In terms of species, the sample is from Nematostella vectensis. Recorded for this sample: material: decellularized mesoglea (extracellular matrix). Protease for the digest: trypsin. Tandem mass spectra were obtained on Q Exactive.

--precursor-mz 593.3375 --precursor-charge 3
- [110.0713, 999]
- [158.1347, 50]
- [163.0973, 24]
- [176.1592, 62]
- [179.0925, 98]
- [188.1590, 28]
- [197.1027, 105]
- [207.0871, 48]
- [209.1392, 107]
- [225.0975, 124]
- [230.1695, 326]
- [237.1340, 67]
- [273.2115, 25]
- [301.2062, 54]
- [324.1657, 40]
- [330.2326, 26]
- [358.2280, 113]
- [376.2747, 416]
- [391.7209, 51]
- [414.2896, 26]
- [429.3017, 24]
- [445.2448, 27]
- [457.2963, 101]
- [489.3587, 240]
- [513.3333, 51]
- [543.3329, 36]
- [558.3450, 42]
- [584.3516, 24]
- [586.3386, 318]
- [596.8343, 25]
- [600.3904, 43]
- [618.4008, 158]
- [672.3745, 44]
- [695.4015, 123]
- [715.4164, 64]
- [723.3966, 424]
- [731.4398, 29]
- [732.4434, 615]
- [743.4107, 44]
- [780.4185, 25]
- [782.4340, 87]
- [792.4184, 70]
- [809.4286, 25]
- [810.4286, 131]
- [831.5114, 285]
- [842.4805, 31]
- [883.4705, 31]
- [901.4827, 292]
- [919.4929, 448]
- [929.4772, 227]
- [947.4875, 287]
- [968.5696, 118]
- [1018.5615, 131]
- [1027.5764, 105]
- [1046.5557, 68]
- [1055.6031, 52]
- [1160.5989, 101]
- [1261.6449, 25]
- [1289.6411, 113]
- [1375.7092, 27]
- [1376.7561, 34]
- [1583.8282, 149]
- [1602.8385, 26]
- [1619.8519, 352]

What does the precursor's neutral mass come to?
M = (m/z − 1.00728) × 3 = 1776.991 Da.

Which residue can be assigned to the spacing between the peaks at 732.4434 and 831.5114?
The two peaks differ by 99.0680; this matches valine (V), residue mass 99.0684.

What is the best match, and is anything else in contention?
[TMT6plex]-QVEHSHVNEIK[TMT6plex]
Conf.: very high, 99%
Other candidates: -

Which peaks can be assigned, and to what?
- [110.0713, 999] immonium H
- [158.1347, 50] unknown
- [163.0973, 24] unknown
- [176.1592, 62] unknown
- [179.0925, 98] unknown
- [188.1590, 28] unknown
- [197.1027, 105] int(HS-CO)
- [207.0871, 48] int(HS-H2O)
- [209.1392, 107] int(HV-CO)
- [225.0975, 124] int(HS)
- [230.1695, 326] intact tag
- [237.1340, 67] int(HV)
- [273.2115, 25] unknown
- [301.2062, 54] unknown
- [324.1657, 40] int(SHV)
- [330.2326, 26] a1
- [358.2280, 113] b1
- [376.2747, 416] y1
- [391.7209, 51] unknown
- [414.2896, 26] unknown
- [429.3017, 24] a2
- [445.2448, 27] unknown
- [457.2963, 101] b2
- [489.3587, 240] y2
- [513.3333, 51] unknown
- [543.3329, 36] unknown
- [558.3450, 42] a3
- [584.3516, 24] unknown
- [586.3386, 318] b3
- [596.8343, 25] y8²⁺
- [600.3904, 43] y3-H2O
- [618.4008, 158] y3
- [672.3745, 44] unknown
- [695.4015, 123] a4
- [715.4164, 64] y4-NH3
- [723.3966, 424] b4
- [731.4398, 29] unknown
- [732.4434, 615] y4
- [743.4107, 44] unknown
- [780.4185, 25] unknown
- [782.4340, 87] a5
- [792.4184, 70] b5-H2O
- [809.4286, 25] unknown
- [810.4286, 131] b5
- [831.5114, 285] y5
- [842.4805, 31] unknown
- [883.4705, 31] unknown
- [901.4827, 292] unknown
- [919.4929, 448] a6
- [929.4772, 227] b6-H2O
- [947.4875, 287] b6
- [968.5696, 118] y6
- [1018.5615, 131] a7
- [1027.5764, 105] unknown
- [1046.5557, 68] b7
- [1055.6031, 52] y7
- [1160.5989, 101] b8
- [1261.6449, 25] a9
- [1289.6411, 113] b9
- [1375.7092, 27] unknown
- [1376.7561, 34] unknown
- [1583.8282, 149] unknown
- [1602.8385, 26] unknown
- [1619.8519, 352] unknown

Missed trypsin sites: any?
None present.